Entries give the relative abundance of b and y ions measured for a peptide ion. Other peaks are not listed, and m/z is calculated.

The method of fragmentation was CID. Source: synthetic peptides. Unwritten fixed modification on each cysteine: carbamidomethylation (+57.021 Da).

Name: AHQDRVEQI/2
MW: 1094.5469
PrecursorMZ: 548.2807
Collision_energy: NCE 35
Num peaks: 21
209.103 226 b2
260.160 30 y2
304.649 2 b5++
322.690 1 y5++
337.162 51 b3
354.183 7 b6++
380.203 1 y6++
389.203 10 y3
418.704 37 b7++
444.233 2 y7++
452.189 42 b4
482.733 999 b8++
488.271 9 y4
512.762 145 y8++
608.290 30 b5
644.373 37 y5
707.358 59 b6
759.400 106 y6
836.401 173 b7
887.458 363 y7
964.460 13 b8

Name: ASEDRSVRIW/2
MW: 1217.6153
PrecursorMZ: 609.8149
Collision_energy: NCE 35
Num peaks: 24
205.097 62 y1
280.127 4 b5++
288.119 8 b3
318.181 39 y2
323.643 11 b6++
330.695 6 y5++
373.177 53 b7++
403.146 10 b4
408.746 999 y6++
451.228 570 b8++
466.259 848 y7++
474.282 85 y3
507.770 202 b9++
530.780 45 y8++
559.247 66 b5
573.351 94 y4
574.296 71 y9++
646.279 21 b6
660.383 171 y5
745.348 51 b7
901.449 10 b8
931.511 2 y7
1014.533 17 b9
1060.553 4 y8

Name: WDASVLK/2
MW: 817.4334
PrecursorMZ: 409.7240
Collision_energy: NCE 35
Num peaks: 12
147.113 79 y1
259.171 1 y5++
260.197 51 y2
302.114 448 b2
359.265 18 y3
373.151 68 b3
446.297 112 y4
460.183 6 b4
517.334 999 y5
559.251 13 b5
632.361 504 y6
672.335 29 b6

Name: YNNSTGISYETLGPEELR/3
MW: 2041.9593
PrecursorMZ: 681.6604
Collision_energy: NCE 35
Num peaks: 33
209.126 2 y3++
278.114 23 b2
288.203 36 y2
322.174 195 y5++
350.685 73 y6++
392.156 20 b3
407.227 42 y7++
417.246 21 y3
457.751 51 y8++
479.188 19 b4
522.272 22 y9++
546.288 32 y4
603.804 43 y10++
637.258 59 b6
643.341 415 y5
647.320 74 y11++
700.362 999 y6
732.372 38 y13++
750.342 34 b7
813.446 91 y7
826.412 19 y15++
837.374 22 b8
883.434 15 y16++
914.494 83 y8
940.455 2 y17++
1000.437 11 b9
1043.537 35 y9
1129.480 13 b10
1206.600 1 y10
1230.527 11 b11
1293.632 3 y11
1343.611 8 b12
1400.633 12 b13

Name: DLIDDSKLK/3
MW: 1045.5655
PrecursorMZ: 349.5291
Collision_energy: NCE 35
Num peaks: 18
147.113 13 y1
194.650 1 y3++
229.118 141 b2
238.166 63 y4++
260.197 11 y2
295.679 11 y5++
353.193 48 y6++
388.292 3 y3
394.195 3 b7++
409.735 999 y7++
457.229 6 b4
466.277 5 y8++
475.324 11 y4
572.256 10 b5
590.351 9 y5
659.288 1 b6
705.378 6 y6
787.383 1 b7

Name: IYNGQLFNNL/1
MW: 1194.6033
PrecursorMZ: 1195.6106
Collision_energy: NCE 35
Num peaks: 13
391.198 16 b3
448.219 9 b4
507.256 29 y4
576.278 169 b5
620.340 176 y5
689.362 414 b6
748.399 68 y6
805.420 240 y7
836.430 393 b7
919.463 498 y8
950.473 524 b8
1064.516 999 b9
1082.526 109 y9

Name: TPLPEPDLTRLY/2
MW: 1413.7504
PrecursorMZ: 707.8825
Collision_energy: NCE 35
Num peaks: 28
199.108 9 b2
295.165 23 y2
312.192 242 b3
390.716 2 y6++
409.245 15 b4
439.243 100 y7++
451.266 41 y3
503.764 9 y8++
538.287 96 b5
552.290 421 y9++
552.314 421 y4
560.803 58 b10++
608.832 739 y10++
617.346 145 b11++
635.340 4 b6
657.359 61 y11++
665.398 146 y5
750.367 51 b7
780.425 23 y6
863.451 9 b8
877.478 617 y7
964.499 8 b9
1006.520 67 y8
1103.573 999 y9
1120.600 20 b10
1216.657 67 y10
1233.684 8 b11
1313.710 3 y11

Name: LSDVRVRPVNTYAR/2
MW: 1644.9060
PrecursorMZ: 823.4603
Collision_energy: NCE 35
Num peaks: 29
246.156 1 y2
316.150 4 b3
409.219 9 y3
415.219 9 b4
462.275 2 b8++
510.267 28 y4
538.304 9 y9++
571.320 21 b5
616.355 27 y10++
619.354 64 b11++
624.310 11 y5
665.889 999 y11++
670.388 15 b6
700.886 10 b12++
723.378 87 y6
723.402 87 y12++
736.404 269 b13++
820.431 1 y7
826.489 4 b7
923.542 2 b8
976.532 17 y8
1022.611 5 b9
1075.601 20 y9
1136.653 27 b10
1231.702 1 y10
1237.701 7 b11
1400.765 6 b12
1445.797 2 y12
1471.802 28 b13

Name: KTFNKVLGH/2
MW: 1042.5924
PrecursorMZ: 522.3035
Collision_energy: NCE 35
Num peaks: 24
156.077 478 y1
213.098 163 y2
213.129 163 y4++
230.150 14 b2
246.134 5 b4++
277.176 27 y5++
310.182 26 b5++
326.182 99 y3
334.198 45 y6++
377.218 27 b3
407.732 100 y7++
416.258 157 b7++
425.251 86 y4
444.769 100 b8++
458.256 132 y8++
491.261 466 b4
553.346 72 y5
619.356 114 b5
667.389 81 y6
718.425 82 b6
814.457 57 y7
831.509 207 b7
888.530 999 b8
915.505 60 y8

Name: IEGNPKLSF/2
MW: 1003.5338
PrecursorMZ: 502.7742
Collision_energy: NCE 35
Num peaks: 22
166.086 108 y1
243.134 435 b2
253.118 111 y2
296.179 4 y5++
300.155 36 b3
320.177 3 b6++
353.200 3 y6++
366.202 21 y3
376.719 3 b7++
381.711 6 y7++
414.198 207 b4
420.235 101 b8++
446.232 24 y8++
494.297 198 y4
511.251 5 b5
591.350 481 y5
639.346 39 b6
705.393 53 y6
752.430 131 b7
762.414 999 y7
839.462 205 b8
891.457 103 y8

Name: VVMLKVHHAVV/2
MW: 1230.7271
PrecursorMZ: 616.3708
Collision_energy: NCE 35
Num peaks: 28
199.144 39 b2
217.155 22 y2
286.185 13 b5++
288.192 3 y3
330.185 61 b3
331.193 11 y6++
395.240 11 y7++
404.249 45 b7++
425.251 78 y4
443.269 31 b4
451.782 18 y8++
472.779 70 b8++
508.297 449 b9++
517.302 246 y9++
557.831 999 b10++
562.310 65 y5
566.837 77 y10++
571.364 35 b5
661.378 61 y6
670.432 45 b6
789.473 91 y7
807.491 119 b7
902.557 51 y8
944.550 37 b8
1015.587 38 b9
1033.598 70 y9
1114.655 1 b10
1132.666 2 y10

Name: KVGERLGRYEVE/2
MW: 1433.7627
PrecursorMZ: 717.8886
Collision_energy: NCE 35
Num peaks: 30
228.171 8 b2
247.129 21 y2
285.192 5 b3
342.214 3 b6++
376.171 3 y3
414.235 23 b4
433.224 3 y7++
448.775 103 b8++
511.275 184 y8++
530.307 45 b9++
539.235 38 y4
570.336 77 b5
575.796 19 y9++
594.828 999 b10++
604.307 145 y10++
644.362 189 b11++
653.841 319 y11++
683.420 31 b6
695.336 63 y5
740.441 23 b7
752.357 92 y6
865.441 178 y7
896.542 21 b8
1021.543 60 y8
1059.606 3 b9
1150.585 2 y9
1188.648 4 b10
1207.607 16 y10
1287.717 2 b11
1306.675 5 y11

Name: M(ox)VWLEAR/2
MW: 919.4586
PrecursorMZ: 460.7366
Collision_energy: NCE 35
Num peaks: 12
175.119 42 y1
246.156 161 y2
247.111 219 b2
337.685 18 y5++
375.199 205 y3
433.190 607 b3
488.283 378 y4
546.274 72 b4
674.362 999 y5
675.317 293 b5
746.354 19 b6
773.430 31 y6